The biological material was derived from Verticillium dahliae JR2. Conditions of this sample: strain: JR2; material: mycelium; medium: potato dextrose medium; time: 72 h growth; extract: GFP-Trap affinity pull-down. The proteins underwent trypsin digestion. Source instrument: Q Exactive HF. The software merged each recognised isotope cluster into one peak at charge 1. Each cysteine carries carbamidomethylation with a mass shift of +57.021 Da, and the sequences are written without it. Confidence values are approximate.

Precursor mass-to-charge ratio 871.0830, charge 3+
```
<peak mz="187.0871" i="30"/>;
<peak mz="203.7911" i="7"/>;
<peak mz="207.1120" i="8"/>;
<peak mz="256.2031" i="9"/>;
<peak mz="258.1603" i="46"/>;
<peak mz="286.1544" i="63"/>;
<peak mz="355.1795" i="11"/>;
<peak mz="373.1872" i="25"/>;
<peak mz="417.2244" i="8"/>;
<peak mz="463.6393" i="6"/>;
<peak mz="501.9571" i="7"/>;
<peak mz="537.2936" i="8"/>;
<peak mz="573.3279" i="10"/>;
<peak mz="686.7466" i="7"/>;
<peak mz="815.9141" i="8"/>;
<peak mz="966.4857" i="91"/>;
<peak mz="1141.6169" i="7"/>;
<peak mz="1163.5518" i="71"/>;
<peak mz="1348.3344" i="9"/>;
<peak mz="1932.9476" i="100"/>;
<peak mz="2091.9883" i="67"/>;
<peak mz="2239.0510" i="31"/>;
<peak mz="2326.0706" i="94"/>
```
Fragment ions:
a2	258.1603
b2	286.1544
b3-H2O	355.1795
b3	373.1872
y3	417.2244
y4	573.3279
y14++	815.9141
y17++	966.4857
y20++	1163.5518
y18	2091.9883
y19	2239.0510
y20	2326.0706
Possible peptides:
* VWSFCPGFVVTNLTGEEDRQNR: 0.90
Modifications: only the fixed ones
Formula: C114H171N33O36S
Mass error: -0.5 ppm
Bonds covered: 7 of 21
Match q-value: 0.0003
Source protein: Short chain dehydrogenase (BJF96_g10302, A0AA45AH17)
Location: 192-213
Observed mass: 2610.227 Da
Stretches of unproven order: V1-W2, P6-F8, V9-D18, Q20-R22